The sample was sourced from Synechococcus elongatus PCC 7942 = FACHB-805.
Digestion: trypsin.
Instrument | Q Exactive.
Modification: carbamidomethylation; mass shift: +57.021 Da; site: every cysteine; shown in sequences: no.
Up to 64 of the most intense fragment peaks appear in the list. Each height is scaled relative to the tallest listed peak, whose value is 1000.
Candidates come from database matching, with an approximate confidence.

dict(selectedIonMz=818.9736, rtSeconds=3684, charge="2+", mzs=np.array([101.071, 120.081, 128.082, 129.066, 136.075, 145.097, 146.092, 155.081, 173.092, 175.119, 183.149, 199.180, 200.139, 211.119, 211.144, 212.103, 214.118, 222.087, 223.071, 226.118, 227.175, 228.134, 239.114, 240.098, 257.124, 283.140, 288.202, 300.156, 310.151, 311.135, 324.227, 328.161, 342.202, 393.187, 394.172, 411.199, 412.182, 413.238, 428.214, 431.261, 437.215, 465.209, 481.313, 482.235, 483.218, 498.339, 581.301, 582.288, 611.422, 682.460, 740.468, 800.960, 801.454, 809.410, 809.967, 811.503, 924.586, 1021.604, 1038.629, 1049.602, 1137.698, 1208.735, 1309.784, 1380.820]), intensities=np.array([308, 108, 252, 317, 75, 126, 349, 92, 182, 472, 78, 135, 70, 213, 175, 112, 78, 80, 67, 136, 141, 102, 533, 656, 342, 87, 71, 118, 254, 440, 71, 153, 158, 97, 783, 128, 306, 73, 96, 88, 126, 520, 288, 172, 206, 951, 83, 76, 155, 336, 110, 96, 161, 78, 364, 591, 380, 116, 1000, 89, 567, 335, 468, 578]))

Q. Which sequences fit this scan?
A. QQATAVNIEAIPLLR
Reliability: almost certain, 99%

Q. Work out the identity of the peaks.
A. 101.071 a1 | 145.097 internal AT-CO | 155.081 internal AT-H2O | 173.092 internal AT | 175.119 y1 | 183.149 internal IP-CO | 200.139 internal NI-CO | 211.144 internal IP | 214.118 internal VN | 228.134 internal NI | 239.114 b2-H2O | 240.098 b2-NH3 | 257.124 b2 | 288.202 y2 | 310.151 b3-H2O | 311.135 b3-NH3 | 324.227 internal IPL | 328.161 b3 | 411.199 b4-H2O | 412.182 b4-NH3 | 428.214 internal NIEA | 481.313 y4-NH3 | 482.235 b5-H2O | 483.218 b5-NH3 | 498.339 y4 | 581.301 b6-H2O | 582.288 b6-NH3 | 611.422 y5 | 682.460 y6 | 809.410 b8-NH3 | 809.967 p-H2O++ | 811.503 y7 | 924.586 y8 | 1021.604 y9-NH3 | 1038.629 y9 | 1137.698 y10 | 1208.735 y11 | 1309.784 y12 | 1380.820 y13
Apparently also in the isolation window: LLDAIDAGEPLVLNGK (2+), giving 227.175 b2 | 342.202 b3 | 413.238 b4 | 431.261 y4 | 740.468 y7